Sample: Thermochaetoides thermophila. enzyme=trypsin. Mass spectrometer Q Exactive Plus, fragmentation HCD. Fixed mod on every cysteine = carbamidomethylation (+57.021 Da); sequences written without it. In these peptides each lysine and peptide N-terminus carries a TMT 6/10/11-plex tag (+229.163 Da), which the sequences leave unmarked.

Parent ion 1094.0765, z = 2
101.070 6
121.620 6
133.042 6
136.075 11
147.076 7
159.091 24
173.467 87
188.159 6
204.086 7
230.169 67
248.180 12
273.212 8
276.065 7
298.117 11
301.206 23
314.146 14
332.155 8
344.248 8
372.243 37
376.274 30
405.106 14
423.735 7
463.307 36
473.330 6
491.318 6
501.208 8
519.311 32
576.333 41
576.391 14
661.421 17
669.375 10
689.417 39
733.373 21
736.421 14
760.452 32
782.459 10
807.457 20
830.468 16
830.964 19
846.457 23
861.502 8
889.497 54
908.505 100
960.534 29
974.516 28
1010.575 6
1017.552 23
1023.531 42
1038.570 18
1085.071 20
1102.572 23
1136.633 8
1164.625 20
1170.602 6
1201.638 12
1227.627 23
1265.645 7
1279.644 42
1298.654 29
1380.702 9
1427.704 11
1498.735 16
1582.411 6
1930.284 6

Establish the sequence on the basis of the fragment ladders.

In neutral form, the 2+ precursor at m/z 1094.0765 has a mass of 2186.138 Da.

y ladder (C-terminus first), start = water + proton (19.018):
y1 376.274: +357.256 = K(+229.16)
y2 463.307: +87.033 = S
y3 576.391: +113.084 = L/I
y4 736.421: +160.030 = C(+57.02)
y5 807.457: +71.036 = A
y6 908.505: +101.048 = T
y7 1023.531: +115.026 = perhaps D
y8 1170.602: +147.071 = F
y9 1227.627: +57.025 = G
y10 1298.654: +71.027 = A
y11 1427.704: +129.050 = E
y12 1498.735: +71.031 = A
What remains between the final y ion and the whole peptide (MH+)? 688.41 = a gap, left open

b series, read from the N-terminus, starting from a proton (1.007):
b1 301.206: +300.199 = A with the terminal +229.16
b2 372.243: +71.037 = A
b3 519.311: +147.068 = F
b4 576.333: +57.022 = G
b5 689.417: +113.084 = L/I
b6 760.452: +71.035 = A
b7 889.497: +129.045 = E
b8 960.534: +71.037 = A
b9 1017.552: +57.018 = G
b10 1164.625: +147.073 = F
b11 1279.644: +115.019 = perhaps D
b12 1380.702: +101.058 = T

What the steps support is AAFGLAEAGF[115.019 Da]TACLSK; they leave the rest open. L = Leu or Ile.

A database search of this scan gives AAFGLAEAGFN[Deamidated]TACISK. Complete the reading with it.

Gap 115.019 -> N[Deamidated] (115.027)
Peptide mass: 2186.145 Da (calculated).

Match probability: 0.99
Identified fragments: {"133.042": "immonium C(cam)", "230.169": "intact tag", "273.212": "a1", "301.206": "b1", "344.248": "a2", "372.243": "b2", "376.274": "y1", "463.307": "y2", "491.318": "a3", "519.311": "b3", "576.333": "b4", "576.391": "y3", "661.421": "a5", "689.417": "b5", "736.421": "y4", "760.452": "b6", "807.457": "y5", "861.502": "a7", "889.497": "b7", "908.505": "y6", "960.534": "b8", "1017.552": "b9", "1023.531": "y7", "1085.071": "precursor-H2O++", "1136.633": "a10", "1164.625": "b10", "1170.602": "y8", "1227.627": "y9", "1279.644": "b11", "1298.654": "y10", "1380.702": "b12", "1427.704": "y11", "1498.735": "y12"}